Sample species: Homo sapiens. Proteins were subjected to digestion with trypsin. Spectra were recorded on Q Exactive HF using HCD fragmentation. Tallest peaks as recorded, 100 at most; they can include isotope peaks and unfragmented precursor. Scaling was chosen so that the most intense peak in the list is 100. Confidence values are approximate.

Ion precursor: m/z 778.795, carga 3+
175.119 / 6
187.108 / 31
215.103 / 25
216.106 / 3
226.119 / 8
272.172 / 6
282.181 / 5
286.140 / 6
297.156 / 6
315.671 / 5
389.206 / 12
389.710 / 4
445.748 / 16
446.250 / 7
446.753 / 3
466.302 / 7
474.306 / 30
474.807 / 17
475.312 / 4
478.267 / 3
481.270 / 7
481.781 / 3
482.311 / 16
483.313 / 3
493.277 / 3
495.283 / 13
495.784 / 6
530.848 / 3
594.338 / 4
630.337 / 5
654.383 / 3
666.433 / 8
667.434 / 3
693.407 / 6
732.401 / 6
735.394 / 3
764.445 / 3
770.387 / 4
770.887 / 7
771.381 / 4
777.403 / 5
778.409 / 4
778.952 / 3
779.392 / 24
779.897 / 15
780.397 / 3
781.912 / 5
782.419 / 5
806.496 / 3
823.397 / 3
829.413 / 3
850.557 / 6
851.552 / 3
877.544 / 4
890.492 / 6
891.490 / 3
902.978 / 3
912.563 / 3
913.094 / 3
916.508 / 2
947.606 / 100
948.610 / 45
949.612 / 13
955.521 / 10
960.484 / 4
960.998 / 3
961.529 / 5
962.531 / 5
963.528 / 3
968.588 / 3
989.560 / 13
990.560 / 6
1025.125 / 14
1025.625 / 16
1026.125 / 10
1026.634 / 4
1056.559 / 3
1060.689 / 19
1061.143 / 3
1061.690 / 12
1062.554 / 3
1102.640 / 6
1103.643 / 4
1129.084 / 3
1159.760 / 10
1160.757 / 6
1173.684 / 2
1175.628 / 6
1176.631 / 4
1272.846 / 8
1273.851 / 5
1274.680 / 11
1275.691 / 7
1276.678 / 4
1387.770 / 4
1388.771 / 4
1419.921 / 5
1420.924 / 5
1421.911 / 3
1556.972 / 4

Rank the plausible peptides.
DVAPQAPVHFLVIPK[+56.0262]K[+56.0262]PIPR
Conf.: good, 90%
Other possibilities: none in contention

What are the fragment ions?
175.119 -> y1, 187.108 -> a2, 215.103 -> b2, 216.106 -> b2 isotope, 226.119 -> PQ internal, 272.172 -> y2, 282.181 -> PK[+56.0262] internal, 286.140 -> b3, 297.156 -> APQ internal, 466.302 -> PK[+56.0262]K[+56.0262] internal, 474.306 -> y7 2+, 474.807 -> y7 2+ isotope, 475.312 -> y7 2+ 2nd isotope, 482.311 -> y4, 483.313 -> y4 isotope, 493.277 -> PQAPV internal, 530.848 -> y8 2+, 594.338 -> PVHFL internal, 630.337 -> PQAPVH internal, 666.433 -> y5, 667.434 -> y5 isotope, 693.407 -> PVHFLV internal, 850.557 -> y6, 912.563 -> y15 2+, 947.606 -> y7, 948.610 -> y7 isotope, 949.612 -> y7 2nd isotope, 1025.125 -> y17 2+, 1025.625 -> y17 2+ isotope, 1026.125 -> y17 2+ 2nd isotope, 1026.634 -> y17 2+ 3rd isotope, 1060.689 -> y8, 1061.690 -> y8 isotope, 1159.760 -> y9, 1160.757 -> y9 isotope, 1175.628 -> b11, 1176.631 -> b11 isotope, 1272.846 -> y10, 1273.851 -> y10 isotope, 1274.680 -> b12, 1275.691 -> b12 isotope, 1387.770 -> b13, 1388.771 -> b13 isotope, 1419.921 -> y11, 1420.924 -> y11 isotope, 1556.972 -> y12

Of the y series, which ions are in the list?
y1, y2, y4, y5, y6, y7, y8, y9, y10, y11, y12, y15 and y17.

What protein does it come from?
Adenosine 5'-monophosphoramidase HINT2 (HINT2, Q9BX68), residues 80 to 99.

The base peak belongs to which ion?
m/z 947.606 represents y7, namely the last 7 residues (PKKPIPR), charge 1+.